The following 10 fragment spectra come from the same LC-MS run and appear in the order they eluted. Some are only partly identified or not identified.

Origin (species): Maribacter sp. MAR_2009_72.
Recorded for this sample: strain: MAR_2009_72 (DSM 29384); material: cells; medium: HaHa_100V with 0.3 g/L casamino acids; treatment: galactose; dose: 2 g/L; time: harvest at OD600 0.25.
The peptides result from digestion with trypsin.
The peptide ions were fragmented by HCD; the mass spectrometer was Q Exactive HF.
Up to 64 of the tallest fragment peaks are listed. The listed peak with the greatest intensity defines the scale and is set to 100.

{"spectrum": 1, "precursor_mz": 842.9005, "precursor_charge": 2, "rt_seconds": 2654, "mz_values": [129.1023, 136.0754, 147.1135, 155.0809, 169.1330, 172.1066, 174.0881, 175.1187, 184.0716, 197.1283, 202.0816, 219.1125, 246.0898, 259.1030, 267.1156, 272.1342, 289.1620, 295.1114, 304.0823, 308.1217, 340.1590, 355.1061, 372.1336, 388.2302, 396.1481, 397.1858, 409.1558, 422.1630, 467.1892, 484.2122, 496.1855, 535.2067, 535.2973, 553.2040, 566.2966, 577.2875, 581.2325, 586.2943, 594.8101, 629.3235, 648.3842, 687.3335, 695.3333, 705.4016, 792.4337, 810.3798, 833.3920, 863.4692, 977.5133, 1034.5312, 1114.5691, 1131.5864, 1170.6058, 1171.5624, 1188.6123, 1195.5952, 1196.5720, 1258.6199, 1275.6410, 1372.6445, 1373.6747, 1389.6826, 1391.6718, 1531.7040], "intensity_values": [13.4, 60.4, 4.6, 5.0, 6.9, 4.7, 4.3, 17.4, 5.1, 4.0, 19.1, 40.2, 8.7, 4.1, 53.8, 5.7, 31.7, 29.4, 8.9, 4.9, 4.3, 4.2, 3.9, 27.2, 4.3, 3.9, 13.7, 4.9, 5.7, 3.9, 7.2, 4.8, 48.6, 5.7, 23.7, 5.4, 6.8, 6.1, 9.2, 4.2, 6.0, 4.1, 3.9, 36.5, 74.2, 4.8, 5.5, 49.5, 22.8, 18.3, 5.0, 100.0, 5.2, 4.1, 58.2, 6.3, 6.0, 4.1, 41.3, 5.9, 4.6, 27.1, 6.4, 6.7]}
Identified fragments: 136.0754: immonium Y | 155.0809: int(GP) | 174.0881: int(NS-CO) | 175.1187: y1 | 184.0716: int(NS-H2O) | 202.0816: int(NS) | 246.0898: int(MN) | 259.1030: int(NSG) | 267.1156: a2 | 272.1342: y2-NH3 | 289.1620: y2 | 295.1114: b2 | 340.1590: int(PGNA) | 388.2302: y3 | 409.1558: b3 | 484.2122: int(PGNASG) | 496.1855: b4 | 535.2973: y4 | 553.2040: b5 | 566.2966: y11 2+ | 586.2943: y12-NH3 2+ | 594.8101: y12 2+ | 629.3235: y13-H2O 2+ | 648.3842: y5 | 705.4016: y6 | 792.4337: y7 | 833.3920: precursor-H2O 2+ | 863.4692: y8 | 977.5133: y9 | 1034.5312: y10 | 1114.5691: y11-NH3 | 1131.5864: y11 | 1170.6058: y12-H2O | 1188.6123: y12 | 1258.6199: y13-NH3 | 1275.6410: y13 | 1372.6445: y14-NH3 | 1389.6826: y14
Likeliest peptide: YMNSGPGNASGIFVNR at M+1
Confidence: secure, 99%
Intensity explained: 83%
Bond coverage: 14 of 15
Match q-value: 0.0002
Observed mass: 1683.786 Da (M+1 peak)
Stretches of unproven order: Y1-M2

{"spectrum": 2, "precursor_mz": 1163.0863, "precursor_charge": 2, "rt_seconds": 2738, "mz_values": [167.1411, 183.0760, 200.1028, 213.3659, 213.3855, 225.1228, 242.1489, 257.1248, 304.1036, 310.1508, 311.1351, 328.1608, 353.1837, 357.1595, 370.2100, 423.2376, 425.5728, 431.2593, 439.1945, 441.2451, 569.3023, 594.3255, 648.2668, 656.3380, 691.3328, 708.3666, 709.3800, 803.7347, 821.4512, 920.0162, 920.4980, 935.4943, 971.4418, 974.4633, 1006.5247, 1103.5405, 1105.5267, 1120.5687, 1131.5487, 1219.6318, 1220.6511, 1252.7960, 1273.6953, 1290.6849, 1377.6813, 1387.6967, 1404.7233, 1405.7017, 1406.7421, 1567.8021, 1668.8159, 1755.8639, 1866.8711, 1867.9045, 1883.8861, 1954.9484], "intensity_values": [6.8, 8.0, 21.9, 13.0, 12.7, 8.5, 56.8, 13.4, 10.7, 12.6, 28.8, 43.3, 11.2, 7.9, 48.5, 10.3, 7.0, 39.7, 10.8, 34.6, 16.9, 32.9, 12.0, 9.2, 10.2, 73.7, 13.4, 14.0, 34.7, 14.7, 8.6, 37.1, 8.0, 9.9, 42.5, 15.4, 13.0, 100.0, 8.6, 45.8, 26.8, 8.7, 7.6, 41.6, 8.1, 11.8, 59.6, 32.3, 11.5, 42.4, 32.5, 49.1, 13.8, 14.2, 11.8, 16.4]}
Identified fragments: 200.1028: int(QA) | 225.1228: b2-NH3 | 242.1489: b2 | 257.1248: int(QQ) | 328.1608: int(QQA) | 353.1837: b3-NH3 | 370.2100: b3 | 423.2376: b4-H2O | 431.2593: y4 | 441.2451: b4 | 569.3023: b5 | 594.3255: y5 | 656.3380: b6 | 691.3328: y6-NH3 | 708.3666: y6 | 821.4512: y7 | 935.4943: y8 | 1006.5247: y9 | 1103.5405: y10-NH3 | 1105.5267: b10 | 1120.5687: y10 | 1219.6318: y11 | 1290.6849: y12 | 1387.6967: y13-NH3 | 1404.7233: y13 | 1567.8021: y14 | 1668.8159: y15 | 1755.8639: y16 | 1866.8711: y17-NH3 | 1954.9484: y18
Likeliest peptide: LQQAQSTYNAVNANINYGNIK at M+1
Confidence: secure, 99%
Intensity explained: 75%
Bond coverage: 16 of 20
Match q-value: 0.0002
Observed mass: 2324.158 Da (M+1 peak)
Stretches of unproven order: L1-Q2, G18-K21

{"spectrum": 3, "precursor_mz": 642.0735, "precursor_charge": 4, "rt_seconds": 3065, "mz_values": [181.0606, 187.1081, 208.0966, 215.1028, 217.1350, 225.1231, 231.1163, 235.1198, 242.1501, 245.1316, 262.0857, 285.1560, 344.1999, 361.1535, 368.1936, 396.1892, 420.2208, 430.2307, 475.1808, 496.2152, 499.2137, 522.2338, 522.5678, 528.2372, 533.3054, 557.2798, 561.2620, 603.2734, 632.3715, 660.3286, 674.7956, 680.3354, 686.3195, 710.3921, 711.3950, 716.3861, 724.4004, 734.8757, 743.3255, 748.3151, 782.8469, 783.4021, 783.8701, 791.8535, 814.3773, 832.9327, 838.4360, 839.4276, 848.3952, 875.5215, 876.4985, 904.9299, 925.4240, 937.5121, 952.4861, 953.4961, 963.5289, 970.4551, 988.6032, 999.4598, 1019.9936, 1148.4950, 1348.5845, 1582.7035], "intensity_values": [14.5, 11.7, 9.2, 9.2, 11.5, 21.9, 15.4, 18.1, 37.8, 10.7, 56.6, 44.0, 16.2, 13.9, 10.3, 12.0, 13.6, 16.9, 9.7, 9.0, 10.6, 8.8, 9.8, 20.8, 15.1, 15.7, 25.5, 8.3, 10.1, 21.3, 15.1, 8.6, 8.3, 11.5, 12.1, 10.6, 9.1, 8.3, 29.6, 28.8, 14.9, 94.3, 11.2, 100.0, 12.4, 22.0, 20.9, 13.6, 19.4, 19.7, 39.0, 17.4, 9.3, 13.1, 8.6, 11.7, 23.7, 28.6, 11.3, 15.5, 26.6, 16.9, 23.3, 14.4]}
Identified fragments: 217.1350: int(ML-CO) | 225.1231: b2-NH3 | 231.1163: int(VM) | 235.1198: int(PH) | 242.1501: b2 | 245.1316: int(ML) | 285.1560: int(NGL) | 344.1999: int(LVM) | 396.1892: b4-NH3 | 420.2208: y4 | 528.2372: y15 3+ | 557.2798: y5 | 674.7956: y13 2+ | 680.3354: y19 3+ | 686.3195: y6 | 743.3255: y14 2+ | 782.8469: y15-H2O 2+ | 783.4021: b14 2+ | 791.8535: y15 2+ | 814.3773: y8 | 848.3952: y16 2+ | 904.9299: y17 2+ | 970.4551: y18 2+ | 999.4598: y10 | 1019.9936: y19 2+ | 1348.5845: y13 | 1582.7035: y15
Likeliest peptide: LQNGLVMLLPHGYEGQGAEHSSAR at M+1
Confidence: probable, 95%
Runners-up: LQN(deam)GLVMLLPHGYEGQGAEHSSAR - outside chance, 5%
A deamidated peptide is hard to tell from a heavier isotope of the unmodified one.
Intensity explained: 54%
Bond coverage: 13 of 23
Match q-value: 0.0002
Observed mass: 2564.265 Da (M+1 peak)
Stretches of unproven order: L1-Q2, N3-L5, G12-E14, G15-Q16, G17-A18, S21-R24

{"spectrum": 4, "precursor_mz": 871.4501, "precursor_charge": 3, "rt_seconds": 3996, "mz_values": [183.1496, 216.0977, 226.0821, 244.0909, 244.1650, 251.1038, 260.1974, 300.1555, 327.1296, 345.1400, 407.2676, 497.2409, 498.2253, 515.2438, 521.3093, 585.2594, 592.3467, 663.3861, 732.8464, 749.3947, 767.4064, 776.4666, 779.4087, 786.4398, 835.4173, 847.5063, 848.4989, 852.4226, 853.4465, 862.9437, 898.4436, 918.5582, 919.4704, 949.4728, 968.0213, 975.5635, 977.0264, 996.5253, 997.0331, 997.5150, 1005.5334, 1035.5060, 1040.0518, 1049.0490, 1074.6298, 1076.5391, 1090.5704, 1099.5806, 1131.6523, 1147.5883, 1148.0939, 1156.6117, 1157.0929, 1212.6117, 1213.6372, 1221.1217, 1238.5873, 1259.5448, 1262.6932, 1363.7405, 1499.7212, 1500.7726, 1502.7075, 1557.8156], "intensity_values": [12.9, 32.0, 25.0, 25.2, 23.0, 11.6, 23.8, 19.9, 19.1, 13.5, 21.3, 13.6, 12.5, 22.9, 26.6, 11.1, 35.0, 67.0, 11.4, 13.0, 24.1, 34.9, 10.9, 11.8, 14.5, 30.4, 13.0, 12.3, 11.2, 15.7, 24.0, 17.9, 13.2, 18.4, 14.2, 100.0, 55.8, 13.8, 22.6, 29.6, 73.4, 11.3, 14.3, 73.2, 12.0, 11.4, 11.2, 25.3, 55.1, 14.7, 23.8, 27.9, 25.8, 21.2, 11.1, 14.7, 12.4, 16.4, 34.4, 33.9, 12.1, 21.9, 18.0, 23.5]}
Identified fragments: 216.0977: int(NT) | 226.0821: int(EN-H2O) | 244.0909: int(EN) | 260.1974: y2 | 300.1555: b3 | 327.1296: int(ENT-H2O) | 345.1400: int(ENT) | 407.2676: y3 | 497.2409: b5-H2O | 498.2253: b5-NH3 | 515.2438: b5 | 521.3093: y4 | 585.2594: b6-NH3 | 592.3467: y5 | 663.3861: y6 | 776.4666: y7 | 779.4087: y16 2+ | 847.5063: y8 | 862.9437: y18-H2O 2+ | 968.0213: y20-H2O 2+ | 975.5635: y10 | 977.0264: y20 2+ | 996.5253: y21-H2O 2+ | 997.0331: y21-NH3 2+ | 1005.5334: y21 2+ | 1040.0518: y22-H2O 2+ | 1049.0490: y22 2+ | 1074.6298: y11 | 1090.5704: y23-H2O 2+ | 1099.5806: y23 2+ | 1131.6523: y12 | 1147.5883: y24-H2O 2+ | 1148.0939: y24-NH3 2+ | 1212.6117: y25-NH3 2+ | 1221.1217: y25 2+ | 1262.6932: y13 | 1363.7405: y14 | 1557.8156: y16
Likeliest peptide: GIENTSGPLGQGHTMGVGAAIAANFLK at M+1
Confidence: secure, 99%
Intensity explained: 72%
Bond coverage: 19 of 26
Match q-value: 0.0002
Observed mass: 2611.328 Da (M+1 peak)
Stretches of unproven order: G1-I2, P8-Q11, G12-H13, G18-A19, L26-K27

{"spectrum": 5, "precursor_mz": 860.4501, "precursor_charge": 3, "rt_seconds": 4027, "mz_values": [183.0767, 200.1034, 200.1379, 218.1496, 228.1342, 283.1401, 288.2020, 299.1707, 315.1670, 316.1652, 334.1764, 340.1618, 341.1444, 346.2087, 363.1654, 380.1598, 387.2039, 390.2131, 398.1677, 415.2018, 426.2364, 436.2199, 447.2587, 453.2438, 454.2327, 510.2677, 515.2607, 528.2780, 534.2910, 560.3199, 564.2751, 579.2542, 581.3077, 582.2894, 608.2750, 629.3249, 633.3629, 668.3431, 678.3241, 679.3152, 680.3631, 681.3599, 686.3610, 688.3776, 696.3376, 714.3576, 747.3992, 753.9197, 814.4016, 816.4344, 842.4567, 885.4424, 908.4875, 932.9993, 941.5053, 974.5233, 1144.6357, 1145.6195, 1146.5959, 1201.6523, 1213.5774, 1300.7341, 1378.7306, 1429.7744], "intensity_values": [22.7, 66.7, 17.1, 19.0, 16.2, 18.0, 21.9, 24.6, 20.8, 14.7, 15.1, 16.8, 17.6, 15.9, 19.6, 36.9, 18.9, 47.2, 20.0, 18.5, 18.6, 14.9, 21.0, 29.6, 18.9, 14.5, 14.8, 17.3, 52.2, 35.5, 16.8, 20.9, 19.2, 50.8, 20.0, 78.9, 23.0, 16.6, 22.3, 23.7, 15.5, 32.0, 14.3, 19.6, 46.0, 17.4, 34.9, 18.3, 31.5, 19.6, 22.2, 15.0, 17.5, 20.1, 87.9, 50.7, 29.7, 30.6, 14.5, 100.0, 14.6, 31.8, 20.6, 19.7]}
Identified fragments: 183.0767: b2-NH3 | 200.1034: b2 | 200.1379: y2-H2O | 218.1496: y2 | 228.1342: int(IN) | 283.1401: int(PGQ) | 299.1707: int(QGI) | 316.1652: int(SFV-H2O) | 334.1764: int(SFV) | 340.1618: int(PGQG) | 346.2087: y3 | 363.1654: b3 | 447.2587: y4 | 453.2438: int(PGQGI) | 534.2910: y5 | 579.2542: b5-H2O | 582.2894: int(PGQGIQ(deam)) | 633.3629: y6 | 668.3431: a6 | 678.3241: b6-H2O | 679.3152: b6-NH3 | 696.3376: b6 | 747.3992: y7 | 932.9993: y19-NH3 2+ | 941.5053: y19 2+ | 974.5233: y9 | 1144.6357: y11 | 1201.6523: y12 | 1300.7341: y13 | 1429.7744: y14
Likeliest peptide: AQYSFVPGQGIQ(deam)VGGLINNVSTQAK at M+2
Confidence: favoured, 70%
Runners-up: AQYSFVPGQ(deam)GIQVGGLINNVSTQAK at M+2 - outside chance, 20%
Observed mass: 2578.328 Da (M+2 peak)

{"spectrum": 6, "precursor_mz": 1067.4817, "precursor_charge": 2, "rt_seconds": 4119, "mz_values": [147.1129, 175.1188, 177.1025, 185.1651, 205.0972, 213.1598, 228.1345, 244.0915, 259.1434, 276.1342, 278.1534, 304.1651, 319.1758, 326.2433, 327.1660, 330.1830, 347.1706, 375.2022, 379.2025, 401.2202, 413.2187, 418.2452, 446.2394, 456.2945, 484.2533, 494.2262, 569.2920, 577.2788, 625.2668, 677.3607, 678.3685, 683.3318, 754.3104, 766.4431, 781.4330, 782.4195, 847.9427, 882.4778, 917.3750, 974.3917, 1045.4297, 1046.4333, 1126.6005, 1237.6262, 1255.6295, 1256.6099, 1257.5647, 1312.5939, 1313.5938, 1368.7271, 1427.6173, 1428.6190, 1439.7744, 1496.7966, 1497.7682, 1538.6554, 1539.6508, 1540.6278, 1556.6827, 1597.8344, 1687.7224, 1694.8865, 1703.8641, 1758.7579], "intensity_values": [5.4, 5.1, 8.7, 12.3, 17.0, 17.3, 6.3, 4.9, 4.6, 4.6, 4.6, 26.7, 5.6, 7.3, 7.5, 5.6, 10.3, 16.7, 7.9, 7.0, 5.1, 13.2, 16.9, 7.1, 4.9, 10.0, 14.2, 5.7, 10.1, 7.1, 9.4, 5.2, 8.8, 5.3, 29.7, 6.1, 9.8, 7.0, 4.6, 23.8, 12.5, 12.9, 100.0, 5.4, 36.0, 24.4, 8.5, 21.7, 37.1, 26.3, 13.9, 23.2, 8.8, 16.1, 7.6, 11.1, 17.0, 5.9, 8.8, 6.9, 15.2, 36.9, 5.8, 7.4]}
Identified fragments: 147.1129: y1 | 177.1025: a2 | 205.0972: b2 | 278.1534: y2 | 379.2025: y3 | 494.2262: y4 | 625.2668: y5 | 754.3104: y6 | 917.3750: y7 | 974.3917: y8 | 1045.4297: y9 | 1046.4333: y9 M+1 | 1312.5939: y12 | 1427.6173: y13 | 1428.6190: y13 M+1 | 1538.6554: y14-NH3 | 1539.6508: y14-NH3 M+1
Likeliest peptide: GFTAAMQN(deam)GPLAGYEMDTMK
Confidence: probable, 90%
Precursor error: +12.7 ppm
Intensity explained: 25%
Bond coverage: 12 of 19
Protein: Elongation factor G (fusA, A0ABU7INS6)
Observed mass: 2132.949 Da
Stretches of unproven order: G1-F2, T3-Q7, G9-L11

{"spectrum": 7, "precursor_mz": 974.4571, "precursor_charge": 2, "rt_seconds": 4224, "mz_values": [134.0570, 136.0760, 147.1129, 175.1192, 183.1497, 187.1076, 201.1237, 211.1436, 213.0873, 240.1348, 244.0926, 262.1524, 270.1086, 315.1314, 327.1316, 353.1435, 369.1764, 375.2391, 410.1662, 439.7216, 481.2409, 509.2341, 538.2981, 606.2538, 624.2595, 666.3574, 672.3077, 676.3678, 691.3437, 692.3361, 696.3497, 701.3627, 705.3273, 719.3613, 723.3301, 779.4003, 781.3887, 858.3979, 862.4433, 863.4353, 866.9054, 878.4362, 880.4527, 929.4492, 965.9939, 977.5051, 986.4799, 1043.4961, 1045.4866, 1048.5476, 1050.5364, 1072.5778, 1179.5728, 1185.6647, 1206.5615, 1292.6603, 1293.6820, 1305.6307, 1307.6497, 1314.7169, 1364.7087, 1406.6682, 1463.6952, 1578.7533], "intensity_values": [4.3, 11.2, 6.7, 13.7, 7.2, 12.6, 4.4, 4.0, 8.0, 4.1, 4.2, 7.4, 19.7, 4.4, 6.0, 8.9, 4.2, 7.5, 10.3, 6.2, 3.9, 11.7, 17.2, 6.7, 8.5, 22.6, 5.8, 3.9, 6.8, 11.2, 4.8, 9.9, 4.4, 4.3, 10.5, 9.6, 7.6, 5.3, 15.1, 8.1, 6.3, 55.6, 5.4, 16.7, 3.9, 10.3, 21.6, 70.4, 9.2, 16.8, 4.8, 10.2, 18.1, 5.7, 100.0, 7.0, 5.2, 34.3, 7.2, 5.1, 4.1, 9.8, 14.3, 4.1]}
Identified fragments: 136.0760: immonium Y | 175.1192: y1 | 187.1076: a2 | 201.1237: int(TV) | 213.0873: int(PD) | 262.1524: y2 | 270.1086: int(GPD) | 327.1316: int(YY) | 369.1764: b4 | 375.2391: y3 | 538.2981: y4 | 624.2595: b7-H2O | 701.3627: y5 | 723.3301: b8-H2O | 858.3979: y16-NH3 2+ | 866.9054: y16 2+ | 929.4492: y7 | 986.4799: y8 | 1043.4961: y9 | 1206.5615: y10 | 1305.6307: y11 | 1406.6682: y12 | 1463.6952: y13
Likeliest peptide: DVGPDGTVYGGPMYYLSR at M+1
Confidence: secure, 99%
Intensity explained: 54%
Bond coverage: 14 of 17
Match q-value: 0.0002
Observed mass: 1946.900 Da (M+1 peak)
Stretches of unproven order: D1-V2, G3-P4, P12-M13

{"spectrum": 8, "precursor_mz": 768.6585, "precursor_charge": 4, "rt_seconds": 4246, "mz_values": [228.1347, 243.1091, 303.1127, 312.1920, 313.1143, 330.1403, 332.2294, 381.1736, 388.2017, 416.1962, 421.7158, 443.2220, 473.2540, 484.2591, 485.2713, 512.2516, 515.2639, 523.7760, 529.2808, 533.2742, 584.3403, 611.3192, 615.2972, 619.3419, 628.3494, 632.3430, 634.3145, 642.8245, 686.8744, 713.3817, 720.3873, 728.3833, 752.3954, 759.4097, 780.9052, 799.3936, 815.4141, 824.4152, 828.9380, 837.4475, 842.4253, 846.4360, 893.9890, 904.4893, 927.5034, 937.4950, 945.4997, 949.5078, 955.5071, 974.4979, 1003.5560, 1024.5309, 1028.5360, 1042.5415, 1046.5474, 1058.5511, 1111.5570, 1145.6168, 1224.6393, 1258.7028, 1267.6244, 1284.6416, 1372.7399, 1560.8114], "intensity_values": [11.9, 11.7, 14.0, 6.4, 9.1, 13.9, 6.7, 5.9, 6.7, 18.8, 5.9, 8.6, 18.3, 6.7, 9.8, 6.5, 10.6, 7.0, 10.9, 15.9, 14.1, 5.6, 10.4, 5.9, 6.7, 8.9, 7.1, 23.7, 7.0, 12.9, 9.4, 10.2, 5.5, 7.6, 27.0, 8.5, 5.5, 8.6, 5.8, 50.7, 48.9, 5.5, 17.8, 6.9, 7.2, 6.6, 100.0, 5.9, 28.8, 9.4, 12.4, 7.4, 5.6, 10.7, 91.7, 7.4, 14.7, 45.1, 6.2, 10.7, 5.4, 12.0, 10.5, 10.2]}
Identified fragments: 228.1347: b2 | 243.1091: int(NQ) | 303.1127: int(GMN) | 330.1403: int(SNQ) | 332.2294: y3 | 416.1962: int(IGMN) | 421.7158: b7 2+ | 443.2220: int(ISNQ) | 473.2540: y9 2+ | 485.2713: b4 | 515.2639: y10-NH3 2+ | 523.7760: y10 2+ | 584.3403: b5 | 619.3419: y6 | 634.3145: b11-NH3 2+ | 642.8245: b11 2+ | 686.8744: y13 2+ | 713.3817: b6 | 720.3873: y7 | 752.3954: y14 2+ | 780.9052: y15 2+ | 824.4152: b7-H2O | 828.9380: y16-NH3 2+ | 837.4475: y16 2+ | 842.4253: b7 | 893.9890: y17 2+ | 937.4950: b8-H2O | 945.4997: y9 | 949.5078: y18-NH3 2+ | 955.5071: b8 | 1024.5309: b9-H2O | 1028.5360: y10-H2O | 1042.5415: b9 | 1046.5474: y10 | 1058.5511: y20 2+ | 1145.6168: y11 | 1258.7028: y12 | 1267.6244: b11-NH3 | 1284.6416: b11 | 1372.7399: y13 | 1560.8114: y15
Likeliest peptide: NLKEVEEISNQIIGMNLVTPQTSAEGKK at M+1
Confidence: secure, 99%
Intensity explained: 79%
Bond coverage: 19 of 27
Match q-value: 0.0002
Observed mass: 3070.605 Da (M+1 peak)
Stretches of unproven order: N1-L2, K3-E4, N10-Q11, P20-Q21, S23-E25, G26-K28

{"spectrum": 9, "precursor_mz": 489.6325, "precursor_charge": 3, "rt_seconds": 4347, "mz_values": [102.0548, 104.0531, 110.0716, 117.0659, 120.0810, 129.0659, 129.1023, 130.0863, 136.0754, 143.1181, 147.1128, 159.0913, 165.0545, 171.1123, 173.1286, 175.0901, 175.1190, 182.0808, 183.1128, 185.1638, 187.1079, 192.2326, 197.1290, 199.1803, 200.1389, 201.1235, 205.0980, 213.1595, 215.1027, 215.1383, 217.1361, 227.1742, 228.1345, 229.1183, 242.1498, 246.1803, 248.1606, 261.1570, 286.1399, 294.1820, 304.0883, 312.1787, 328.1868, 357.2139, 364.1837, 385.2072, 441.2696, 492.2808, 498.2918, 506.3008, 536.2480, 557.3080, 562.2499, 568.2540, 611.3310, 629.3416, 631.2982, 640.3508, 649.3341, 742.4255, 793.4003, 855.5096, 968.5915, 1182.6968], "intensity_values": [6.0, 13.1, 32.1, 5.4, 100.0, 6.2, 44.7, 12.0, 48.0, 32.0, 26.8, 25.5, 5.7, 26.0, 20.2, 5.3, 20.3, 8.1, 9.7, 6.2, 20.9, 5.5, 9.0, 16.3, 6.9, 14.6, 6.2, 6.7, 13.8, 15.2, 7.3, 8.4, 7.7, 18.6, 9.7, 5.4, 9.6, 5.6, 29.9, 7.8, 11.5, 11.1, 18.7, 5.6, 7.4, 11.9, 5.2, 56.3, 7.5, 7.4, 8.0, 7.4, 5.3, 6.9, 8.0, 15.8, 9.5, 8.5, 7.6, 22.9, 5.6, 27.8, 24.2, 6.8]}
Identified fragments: 110.0716: immonium H | 120.0810: immonium F | 129.1023: y1-H2O | 130.0863: y1-NH3 | 143.1181: a2 | 147.1128: y1 | 171.1123: b2 | 185.1638: int(VL-CO) | 187.1079: int(DV-CO) | 199.1803: int(LI-CO) | 201.1235: int(LD-CO) | 213.1595: int(VL) | 215.1027: int(DV) | 227.1742: int(LI) | 229.1183: int(LD) | 248.1606: y2 | 286.1399: int(GLD) | 328.1868: int(LDV) | 385.2072: int(GLDV) | 441.2696: int(LDVL) | 492.2808: y4 | 498.2918: b5 | 611.3310: y5-H2O | 629.3416: y5 | 742.4255: y6 | 855.5096: y7 | 968.5915: y8 | 1182.6968: y10
Likeliest peptide: LGLDVLIIHPFTK at M+1
Confidence: secure, 99%
Intensity explained: 63%
Bond coverage: 9 of 12
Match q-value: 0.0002
Observed mass: 1465.876 Da (M+1 peak)
Stretches of unproven order: L1-G2, D4-V5, P10-F11

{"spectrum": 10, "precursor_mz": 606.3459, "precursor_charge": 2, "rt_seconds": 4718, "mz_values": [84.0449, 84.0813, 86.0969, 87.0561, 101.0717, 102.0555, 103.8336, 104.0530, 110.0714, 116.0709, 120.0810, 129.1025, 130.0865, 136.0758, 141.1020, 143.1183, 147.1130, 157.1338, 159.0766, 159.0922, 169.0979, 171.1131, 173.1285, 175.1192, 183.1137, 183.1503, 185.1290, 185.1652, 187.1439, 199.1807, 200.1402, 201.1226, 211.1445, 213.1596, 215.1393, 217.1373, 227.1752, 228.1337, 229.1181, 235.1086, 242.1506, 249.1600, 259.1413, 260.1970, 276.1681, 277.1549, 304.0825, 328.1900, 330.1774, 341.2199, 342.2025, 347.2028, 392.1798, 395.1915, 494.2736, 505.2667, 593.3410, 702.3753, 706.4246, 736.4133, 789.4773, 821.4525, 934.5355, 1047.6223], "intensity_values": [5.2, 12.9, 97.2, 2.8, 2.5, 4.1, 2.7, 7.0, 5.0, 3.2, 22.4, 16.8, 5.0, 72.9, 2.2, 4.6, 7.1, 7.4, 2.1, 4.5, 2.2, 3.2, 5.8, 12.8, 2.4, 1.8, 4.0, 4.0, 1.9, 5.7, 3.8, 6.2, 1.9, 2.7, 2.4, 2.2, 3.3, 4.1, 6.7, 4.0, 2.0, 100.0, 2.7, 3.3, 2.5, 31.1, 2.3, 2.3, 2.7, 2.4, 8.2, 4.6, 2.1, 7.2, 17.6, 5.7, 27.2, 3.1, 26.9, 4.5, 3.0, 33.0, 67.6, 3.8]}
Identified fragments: 86.0969: immonium L/I | 120.0810: immonium F | 136.0758: immonium Y | 175.1192: y1 | 185.1652: int(IV-CO) | 199.1807: int(IL-CO) | 201.1226: int(LD-CO) | 213.1596: int(IV) | 227.1752: int(IL) | 229.1181: int(LD) | 249.1600: a2 | 259.1413: b2-H2O | 276.1681: y2 | 277.1549: b2 | 328.1900: int(DIV) | 330.1774: y3-NH3 | 342.2025: int(ILD) | 347.2028: y3 | 494.2736: y4 | 505.2667: b4 | 593.3410: y5 | 706.4246: y6 | 821.4525: y7 | 934.5355: y8 | 1047.6223: y9
Likeliest peptide: YILDIVFATR at M+1
Confidence: favoured, 70%
Runners-up: YILDLVFATR at M+1 - outside chance, 30%
Leucine and isoleucine cannot be told apart here.
Observed mass: 1210.677 Da (M+1 peak)